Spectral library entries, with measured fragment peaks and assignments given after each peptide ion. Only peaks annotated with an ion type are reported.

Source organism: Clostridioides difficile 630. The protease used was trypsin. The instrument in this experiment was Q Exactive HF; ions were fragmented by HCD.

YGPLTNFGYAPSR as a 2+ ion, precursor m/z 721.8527
120.081 61 Imm-F
127.087 12 internal GP-CO
136.076 40 Imm-Y
141.103 9 internal AP-CO
155.082 14 internal GP
169.098 9 internal AP
175.119 12 y1
183.149 52 internal PL-CO
197.129 26 internal LT-H2O
211.145 23 internal PL
215.139 41 internal LT
318.145 13 b3
342.178 10 y3-NH3
359.204 36 y3
430.242 28 y4
593.305 13 y5
603.310 8 y11-NH3²⁺
611.818 10 y11²⁺
650.331 57 y6
797.397 60 y7
911.437 69 y8
1012.489 100 y9
1013.477 29 b9
1125.560 13 y10
Confidence: very likely, 90%

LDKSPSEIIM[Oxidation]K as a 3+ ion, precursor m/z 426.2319
102.055 6 Imm-E
129.102 100 y1-H2O
130.086 20 y1-NH3
147.112 32 y1
201.124 7 a2
229.117 5 b2
230.150 19 y2-CH4SO
294.148 38 y2
313.151 19 internal DKS-H2O
314.132 4 internal PSE
331.161 20 internal DKS
343.233 19 y3-CH4SO
400.222 4 internal KSPS
407.233 38 y3
444.243 13 b4
456.318 12 y4-CH4SO
503.284 5 y4-NH3
520.316 15 y4
631.347 6 y5-H2O
649.358 5 y5
736.391 15 y6
757.365 8 b7
769.450 26 y7-CH4SO
815.429 4 y7-H2O
833.443 33 y7
856.481 7 y8-CH4SO
920.476 18 y8
Confidence: near certain, 99%

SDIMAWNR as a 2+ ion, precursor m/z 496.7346
104.054 2 Imm-M
159.092 7 Imm-W
175.072 11 a2
175.089 2 internal MA-CO
175.119 17 y1
201.124 14 internal DI-CO
203.067 21 b2
203.086 2 internal MA
217.137 12 internal IM-CO
229.120 2 internal DI
245.133 3 internal IM
258.123 4 internal AW
272.136 9 y2-NH3
288.156 2 a3
289.162 7 y2
316.150 18 b3
458.218 6 y3-NH3
475.241 27 y3
529.257 5 y4-NH3
546.279 81 y4
660.296 2 y5-NH3
677.319 100 y5
790.404 21 y6
905.430 2 y7
Confidence: near certain, 99%

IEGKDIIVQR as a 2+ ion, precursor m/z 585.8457
102.056 3 Imm-E
129.114 2 Imm-R
158.092 4 y1-NH3
175.119 25 y1
186.124 36 internal GK
215.139 46 a2
229.118 2 internal DI
243.134 23 b2
286.150 7 y2-NH3
300.153 2 b3
301.152 9 internal GKD
303.179 11 y2
342.201 2 internal DII
385.217 4 y3-NH3
402.246 27 y3
414.236 5 internal GKDI
428.251 2 b4
430.193 2 internal EGKD
436.273 7 y7²⁺
464.784 22 y8²⁺
515.331 42 y4
520.300 29 y9-H2O²⁺
525.266 7 b5-H2O
529.305 18 y9²⁺
543.276 9 b5
628.415 48 y5
638.351 2 b6-H2O
656.363 5 b6
743.441 100 y6
871.541 8 y7
928.558 76 y8
1057.603 19 y9
Confidence: near certain, 99%

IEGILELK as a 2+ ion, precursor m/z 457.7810
102.056 7 Imm-E
129.102 39 y1-H2O
130.087 11 y1-NH3
147.113 24 y1
215.139 97 a2
243.135 63 b2
260.197 49 y2
284.198 14 internal GIL
300.156 12 b3
356.218 6 internal ILE
371.232 20 y3-H2O
385.245 9 a4
389.238 11 y3
413.241 33 b4
502.322 27 y4
672.431 100 y6
783.465 13 y7-H2O
801.478 64 y7
Confidence: near certain, 99%